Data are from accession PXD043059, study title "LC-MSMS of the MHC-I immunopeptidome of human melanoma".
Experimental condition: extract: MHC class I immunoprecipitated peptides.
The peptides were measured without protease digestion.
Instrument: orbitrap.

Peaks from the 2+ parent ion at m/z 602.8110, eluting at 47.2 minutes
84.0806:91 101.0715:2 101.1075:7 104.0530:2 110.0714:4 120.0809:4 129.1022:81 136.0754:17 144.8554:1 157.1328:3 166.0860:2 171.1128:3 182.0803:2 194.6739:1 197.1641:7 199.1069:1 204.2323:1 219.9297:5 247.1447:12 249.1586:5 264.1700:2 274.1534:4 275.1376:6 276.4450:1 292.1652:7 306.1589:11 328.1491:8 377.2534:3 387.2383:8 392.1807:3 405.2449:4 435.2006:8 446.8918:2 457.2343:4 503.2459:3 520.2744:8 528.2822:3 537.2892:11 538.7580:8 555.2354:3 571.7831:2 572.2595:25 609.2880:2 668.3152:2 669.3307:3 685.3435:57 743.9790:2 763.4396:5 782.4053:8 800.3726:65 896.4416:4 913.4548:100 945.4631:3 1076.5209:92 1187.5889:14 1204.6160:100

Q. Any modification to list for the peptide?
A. No, none to report.

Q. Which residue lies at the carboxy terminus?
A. Methionine, M.

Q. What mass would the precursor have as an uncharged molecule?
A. With 1.00728 as the proton mass, (m/z − 1.00728) × 2 = 1203.607 Da.

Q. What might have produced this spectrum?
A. KYLDIHERM
Assignment confidence: 99%

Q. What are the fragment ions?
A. 306.1589: y2 +RM; 435.2006: y3 +E; 572.2595: y4 +H; 685.3435: y5 +I; 800.3726: y6 +D; 913.4548: y7 +L; 457.2343: y7++; 1076.5209: y8 +Y; 538.7580: y8++; 292.1652: b2 +KY; 405.2449: b3 +L; 520.2744: b4 +D; 528.2822: b8++; 555.2354: y4-NH3; 668.3152: y5-NH3; 392.1807: y6-NH3++; 274.1534: b2-H2O; 275.1376: b2-NH3; 387.2383: b3-H2O; 503.2459: b4-NH3; 101.1075: a1; 264.1700: a2; 377.2534: a3; 1204.6160: parent; 84.0806: immonium K-NH3; 104.0530: immonium M; 110.0714: immonium H; 136.0754: immonium Y